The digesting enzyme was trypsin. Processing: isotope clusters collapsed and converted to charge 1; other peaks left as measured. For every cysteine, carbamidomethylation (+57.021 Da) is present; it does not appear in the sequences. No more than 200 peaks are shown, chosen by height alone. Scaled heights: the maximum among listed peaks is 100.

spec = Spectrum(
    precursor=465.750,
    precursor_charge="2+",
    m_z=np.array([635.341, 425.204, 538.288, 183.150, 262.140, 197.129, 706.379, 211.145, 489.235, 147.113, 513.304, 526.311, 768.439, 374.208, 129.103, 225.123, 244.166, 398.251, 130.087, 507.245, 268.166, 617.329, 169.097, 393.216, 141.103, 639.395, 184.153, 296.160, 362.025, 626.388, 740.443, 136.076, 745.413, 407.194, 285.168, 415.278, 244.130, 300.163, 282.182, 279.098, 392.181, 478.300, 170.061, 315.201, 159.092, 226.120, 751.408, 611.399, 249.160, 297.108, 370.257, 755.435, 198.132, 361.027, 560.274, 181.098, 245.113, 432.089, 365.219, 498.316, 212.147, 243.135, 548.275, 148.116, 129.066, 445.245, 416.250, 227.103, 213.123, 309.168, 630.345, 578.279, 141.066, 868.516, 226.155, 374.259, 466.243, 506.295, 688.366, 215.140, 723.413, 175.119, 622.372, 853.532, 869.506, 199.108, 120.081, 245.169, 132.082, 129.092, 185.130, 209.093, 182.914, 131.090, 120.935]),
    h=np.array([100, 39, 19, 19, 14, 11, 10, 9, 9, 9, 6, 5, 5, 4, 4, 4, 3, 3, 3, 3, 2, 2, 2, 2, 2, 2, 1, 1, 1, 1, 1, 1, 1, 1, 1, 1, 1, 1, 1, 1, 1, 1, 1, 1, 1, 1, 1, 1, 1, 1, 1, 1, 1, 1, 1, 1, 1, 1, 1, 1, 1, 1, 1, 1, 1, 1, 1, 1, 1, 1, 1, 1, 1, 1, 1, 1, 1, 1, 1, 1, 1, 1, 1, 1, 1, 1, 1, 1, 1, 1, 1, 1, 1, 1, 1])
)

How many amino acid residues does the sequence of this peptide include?
It has 8 residues.

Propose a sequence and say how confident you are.
[-17.0265]-QLAPIYDK, probability 99%

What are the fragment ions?
147.11 is y1, 262.14 is y2, 425.20 is y3, 538.29 is y4, 635.34 is y5, 706.38 is y6, 225.12 is b2, 296.16 is b3, 393.22 is b4, 506.30 is b5, 129.10 is y1-H2O, 130.09 is y1-NH3, 244.13 is y2-H2O, 245.11 is y2-NH3, 407.19 is y3-H2O, 617.33 is y5-H2O, 309.17 is y5-H2O^2, 688.37 is y6-H2O, 197.13 is a2, 268.17 is a3, 365.22 is a4, 478.30 is a5, 141.10 is internal AP-CO, 169.10 is internal AP, 183.15 is internal PI-CO, 185.13 is internal LA, 211.15 is internal PI, 279.10 is internal YD, 282.18 is internal LAP, 374.21 is internal PIY, 392.18 is internal IYD, 445.25 is internal APIY, 489.24 is internal PIYD, 136.08 is Y immonium, 131.09 is y1-NH3 M+1, 148.12 is y1 M+1, 184.15 is internal PI-CO M+1, 198.13 is a2 M+1, 212.15 is internal PI M+1

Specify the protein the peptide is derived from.
Protein disulfide-isomerase (SFRICE_018487, A0A2H1VU96, Spodoptera frugiperda), residues 400 to 407 (other genes whose proteins hold it: 2).

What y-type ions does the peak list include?
y1, y2, y3, y4, y5 and y6.